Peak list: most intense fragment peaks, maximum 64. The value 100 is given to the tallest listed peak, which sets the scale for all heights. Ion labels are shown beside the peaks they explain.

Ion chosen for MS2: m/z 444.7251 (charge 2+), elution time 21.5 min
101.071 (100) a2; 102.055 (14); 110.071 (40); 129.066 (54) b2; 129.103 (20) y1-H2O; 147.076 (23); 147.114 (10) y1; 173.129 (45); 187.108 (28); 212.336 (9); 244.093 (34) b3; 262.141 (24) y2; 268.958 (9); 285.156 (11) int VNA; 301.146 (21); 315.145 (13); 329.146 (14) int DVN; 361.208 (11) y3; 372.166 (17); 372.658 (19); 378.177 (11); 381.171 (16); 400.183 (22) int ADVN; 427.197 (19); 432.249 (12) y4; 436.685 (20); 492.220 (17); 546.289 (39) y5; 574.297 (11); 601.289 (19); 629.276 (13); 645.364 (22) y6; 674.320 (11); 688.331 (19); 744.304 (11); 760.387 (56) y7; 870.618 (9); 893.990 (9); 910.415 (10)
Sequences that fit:
#1 GADVNAVDK | very high
PTMs: none
Chemical formula: C36H61N11O15
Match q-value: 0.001
Observed mass: 887.436 Da
Order taken from the database: G1-A2

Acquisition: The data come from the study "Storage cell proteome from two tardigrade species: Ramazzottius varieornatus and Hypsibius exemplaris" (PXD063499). Organisms in this study: Ramazzottius varieornatus and Hypsibius exemplaris. Sample details: material: storage cells; treatment: starved 48 h. Proteolysis: trypsin. Fragment spectra were generated by HCD and measured on Orbitrap Exploris 480.